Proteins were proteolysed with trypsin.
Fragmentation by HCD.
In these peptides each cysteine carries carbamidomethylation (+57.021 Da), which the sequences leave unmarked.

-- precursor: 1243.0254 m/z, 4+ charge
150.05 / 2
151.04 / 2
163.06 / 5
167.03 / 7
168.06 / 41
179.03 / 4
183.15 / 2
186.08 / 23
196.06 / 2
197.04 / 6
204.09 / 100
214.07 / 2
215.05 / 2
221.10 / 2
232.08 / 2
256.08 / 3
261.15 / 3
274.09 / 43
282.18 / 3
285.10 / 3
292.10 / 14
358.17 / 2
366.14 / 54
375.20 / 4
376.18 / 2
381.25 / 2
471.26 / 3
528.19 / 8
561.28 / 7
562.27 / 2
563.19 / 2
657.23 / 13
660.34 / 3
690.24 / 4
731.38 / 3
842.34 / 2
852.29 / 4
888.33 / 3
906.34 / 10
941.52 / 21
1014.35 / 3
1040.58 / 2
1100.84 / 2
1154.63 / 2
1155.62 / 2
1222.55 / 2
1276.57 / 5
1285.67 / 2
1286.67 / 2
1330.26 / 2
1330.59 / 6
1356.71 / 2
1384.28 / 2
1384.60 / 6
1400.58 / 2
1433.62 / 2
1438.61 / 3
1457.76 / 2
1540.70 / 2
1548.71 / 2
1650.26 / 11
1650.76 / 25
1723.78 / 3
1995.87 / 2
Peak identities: 261.15 y3, 375.20 y4, 561.28 y5, 660.34 y6, 731.38 y7, 941.52 y9, 471.26 y9++, 1040.58 y10, 1154.63 y11, 1285.67 y12, 1356.71 y13, 1457.76 y14, 285.10 b2, 563.19 b4, 906.34 b7, 358.17 y4-NH3, 221.10 b2-CH4SO, 842.34 b7-CH4SO, 888.33 b7-H2O, 168.06 HexNAc-2H2O oxonium, 186.08 HexNAc-H2O oxonium, 204.09 HexNAc oxonium, 274.09 NeuAc-H2O oxonium, 292.10 NeuAc oxonium, 366.14 HexHexNAc oxonium, 528.19 Hex2HexNAc oxonium, 657.23 HexHexNAcNeuAc oxonium, 1548.71 Y0++, 1650.26 Y1++, 282.18 int(PIA), 381.25 int(VPIA), 1155.62 y11 isotope, 1286.67 y12 isotope, 1650.76 Y1++ isotope
Sequence: M(+15.99)HYDQSQPPYYNVTAMNVPIAVWNGGK plus an N-glycan near 1873 Da; its composition is open [very likely, 90%]
Precursor neutral mass: 4968.072 Da